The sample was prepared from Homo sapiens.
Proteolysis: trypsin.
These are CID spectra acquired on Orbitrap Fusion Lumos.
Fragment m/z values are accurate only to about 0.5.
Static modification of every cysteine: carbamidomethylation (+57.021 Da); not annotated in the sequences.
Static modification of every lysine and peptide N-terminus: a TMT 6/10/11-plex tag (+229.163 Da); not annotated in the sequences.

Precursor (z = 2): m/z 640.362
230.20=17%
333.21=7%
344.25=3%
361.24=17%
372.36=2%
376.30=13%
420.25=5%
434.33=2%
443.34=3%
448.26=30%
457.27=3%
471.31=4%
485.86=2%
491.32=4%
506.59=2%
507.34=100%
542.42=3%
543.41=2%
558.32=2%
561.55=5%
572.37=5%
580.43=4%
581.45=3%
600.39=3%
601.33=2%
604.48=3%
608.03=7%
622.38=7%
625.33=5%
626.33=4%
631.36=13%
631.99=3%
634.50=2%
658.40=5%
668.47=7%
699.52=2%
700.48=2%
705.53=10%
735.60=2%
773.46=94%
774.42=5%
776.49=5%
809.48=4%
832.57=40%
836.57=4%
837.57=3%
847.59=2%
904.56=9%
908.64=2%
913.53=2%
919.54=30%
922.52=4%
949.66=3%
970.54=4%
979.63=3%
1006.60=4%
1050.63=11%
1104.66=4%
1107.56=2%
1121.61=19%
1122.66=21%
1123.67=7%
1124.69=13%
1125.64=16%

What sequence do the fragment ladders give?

Neutral precursor mass: 1278.709 Da, from m/z 640.362 at charge 2+.

y series, C-terminal residue first, counted from water plus a proton (19.018):
y1 376.30: +357.28 = K(+229.16)
y2 507.34: +131.04 = M
y3 622.38: +115.04 = D
y4 735.60: +113.22 = L/I
y5 832.57: +96.97 = P
y6 919.54: +86.97 = S
What is left from the last y ion to MH+: 360.18 = M with the terminal +229.16

b ladder as read from the N-terminus, with a proton (1.007) as the base:
b1 361.24: +360.23 = M with the terminal +229.16
b2 448.26: +87.02 = S
b4 658.40: +210.14 = a gap, perhaps L/I + P
b5 773.46: +115.06 = D
b6 904.56: +131.10 = M
From the final b ion to the full peptide (MH+, water subtracted): 357.15 = K(+229.16)

Record: peptide MSPLDMK, matched; mass 1278.708 Da, calculated. The ladders do not distinguish L from I.

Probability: 99%
Fragment matches: 333.21 = a1, 361.24 = b1, 376.30 = y1, 420.25 = a2, 448.26 = b2, 507.34 = y2, 622.38 = y3, 631.36 = prec-18(2+), 658.40 = b4, 735.60 = y4, 773.46 = b5, 774.42 = b5 13C, 832.57 = y5, 904.56 = b6, 919.54 = y6